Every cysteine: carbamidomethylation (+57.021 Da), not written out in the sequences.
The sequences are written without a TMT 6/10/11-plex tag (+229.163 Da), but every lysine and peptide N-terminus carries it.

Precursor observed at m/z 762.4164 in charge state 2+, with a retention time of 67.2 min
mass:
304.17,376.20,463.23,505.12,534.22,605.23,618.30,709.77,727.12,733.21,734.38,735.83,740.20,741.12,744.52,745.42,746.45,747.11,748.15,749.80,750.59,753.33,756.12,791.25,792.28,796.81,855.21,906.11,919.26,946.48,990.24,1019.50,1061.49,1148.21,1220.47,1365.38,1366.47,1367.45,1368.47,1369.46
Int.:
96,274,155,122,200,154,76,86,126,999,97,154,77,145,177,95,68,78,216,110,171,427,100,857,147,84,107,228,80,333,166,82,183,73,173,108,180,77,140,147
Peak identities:
376.20	y1
463.23	y2
505.12	b2
534.22	y3
605.23	y4
618.30	b3
733.21	b4
734.38	b4 iso1
753.33	prec-H2O 2+
791.25	y5
792.28	y5 iso1
919.26	b5
990.24	b6
1019.50	y7
1061.49	b7
1148.21	b8
1220.47	y8-NH3
Sequences that fit:
1) GW[Dioxidation]IDWAASK, 90%
Molecular formula: C65[13C]8H108N14[15N]2O19
Intensity explained: 58%
Protein match: Protein NDRG3 (Ndrg3, Q9QYF9)
Protein positions: 169-177
Organism: Mus musculus
Precursor neutral mass: 1522.818 Da

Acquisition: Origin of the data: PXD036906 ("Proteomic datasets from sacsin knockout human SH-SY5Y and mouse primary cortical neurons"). The sample was taken from Mus musculus. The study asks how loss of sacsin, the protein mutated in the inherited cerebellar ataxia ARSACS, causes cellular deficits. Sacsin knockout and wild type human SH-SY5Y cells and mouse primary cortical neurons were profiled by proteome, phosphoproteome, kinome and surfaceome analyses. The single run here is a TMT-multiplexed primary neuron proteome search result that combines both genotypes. enzyme=trypsin. Precursor fragmentation: CID. MS2 resolution: low (0.5 m/z tolerance).